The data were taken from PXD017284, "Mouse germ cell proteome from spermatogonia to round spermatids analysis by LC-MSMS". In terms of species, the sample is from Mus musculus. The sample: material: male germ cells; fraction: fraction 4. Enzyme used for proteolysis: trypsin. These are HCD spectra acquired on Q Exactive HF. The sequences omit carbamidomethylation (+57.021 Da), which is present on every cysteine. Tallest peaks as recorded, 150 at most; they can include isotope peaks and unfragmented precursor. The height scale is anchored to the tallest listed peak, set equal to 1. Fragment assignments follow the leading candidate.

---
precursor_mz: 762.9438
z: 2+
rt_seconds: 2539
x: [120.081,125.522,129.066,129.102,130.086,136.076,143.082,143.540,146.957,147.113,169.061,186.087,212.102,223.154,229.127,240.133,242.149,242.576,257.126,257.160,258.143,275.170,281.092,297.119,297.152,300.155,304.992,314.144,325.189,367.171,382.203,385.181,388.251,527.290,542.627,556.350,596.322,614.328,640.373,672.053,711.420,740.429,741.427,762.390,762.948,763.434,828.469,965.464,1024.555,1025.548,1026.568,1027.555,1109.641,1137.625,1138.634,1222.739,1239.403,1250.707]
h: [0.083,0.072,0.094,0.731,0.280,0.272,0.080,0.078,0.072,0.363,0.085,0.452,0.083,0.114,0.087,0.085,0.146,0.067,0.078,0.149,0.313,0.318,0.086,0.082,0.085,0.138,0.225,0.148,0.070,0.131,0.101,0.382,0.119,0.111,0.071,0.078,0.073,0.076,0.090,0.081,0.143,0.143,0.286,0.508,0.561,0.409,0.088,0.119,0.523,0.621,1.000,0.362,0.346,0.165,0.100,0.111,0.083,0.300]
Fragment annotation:
| m/z | ion |
|---|---|
| 147.113 | y1 +K |
| 275.170 | y2 +Q |
| 388.251 | y3 +L |
| 527.290 | b4 |
| 640.373 | b5 +I |
| 711.420 | b6 +A |
| 1024.555 | b9 +QGQ |
| 1137.625 | b10 +I |
| 1250.707 | b11 +L |
| 129.102 | y1-H2O |
| 130.086 | y1-NH3 |
| 257.160 | y2-H2O |
| 258.143 | y2-NH3 |
| 1109.641 | y10-H2O |
| 1222.739 | y11-H2O |
| 314.144 | int QGQ |
| 385.181 | int AQGQ |
| 1138.634 | b10 13C |
Best match: RQLEIAQGQILQK [0.99]
PTMs: none | Chemical formula: C66H117N21O20 | Calculated mass: 1523.8784 Da | Bond coverage: 7 of 12 | Source protein: Macoilin (Maco1, Q7TQE6) | Stretches of unproven order: R1-E4, Q7-Q9